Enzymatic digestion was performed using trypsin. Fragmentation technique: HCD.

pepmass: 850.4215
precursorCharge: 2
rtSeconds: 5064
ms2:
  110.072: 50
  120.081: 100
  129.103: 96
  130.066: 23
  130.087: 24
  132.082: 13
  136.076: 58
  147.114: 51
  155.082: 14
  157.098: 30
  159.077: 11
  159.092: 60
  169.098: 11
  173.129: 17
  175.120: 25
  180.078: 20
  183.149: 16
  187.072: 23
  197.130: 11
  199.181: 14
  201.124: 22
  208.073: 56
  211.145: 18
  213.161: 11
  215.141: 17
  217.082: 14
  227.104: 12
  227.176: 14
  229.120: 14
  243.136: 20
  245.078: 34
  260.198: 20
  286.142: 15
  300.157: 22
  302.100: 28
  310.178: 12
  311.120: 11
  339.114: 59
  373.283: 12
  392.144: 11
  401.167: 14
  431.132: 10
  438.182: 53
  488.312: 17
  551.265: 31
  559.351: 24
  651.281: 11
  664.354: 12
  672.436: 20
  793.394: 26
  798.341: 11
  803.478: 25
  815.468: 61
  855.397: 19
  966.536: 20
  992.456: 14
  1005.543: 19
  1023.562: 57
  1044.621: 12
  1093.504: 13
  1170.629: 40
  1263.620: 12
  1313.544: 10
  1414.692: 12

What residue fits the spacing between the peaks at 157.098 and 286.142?
The gap comes to 129.044. The residue that fits is glutamate (E), residue mass 129.043.

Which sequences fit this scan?
VGEDEFGYMLADILK, probability 90%

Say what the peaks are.
120.081 = immonium F, 129.103 = a2, 130.087 = y1-NH3, 136.076 = immonium Y, 147.114 = y1, 157.098 = b2, 159.077 = int. GE-CO, 187.072 = int. GE, 199.181 = int. IL-CO, 201.124 = int. DI-CO, 217.082 = int. ED-CO, 227.176 = int. IL, 229.120 = int. DI, 245.078 = int. ED, 260.198 = y2, 286.142 = b3, 300.157 = int. LAD, 302.100 = int. GED, 373.283 = y3, 401.167 = b4, 488.312 = y4, 559.351 = y5, 672.436 = y6, 803.478 = y7, 966.536 = y8, 1005.543 = y9-H2O, 1023.562 = y9, 1170.629 = y10, 1414.692 = y12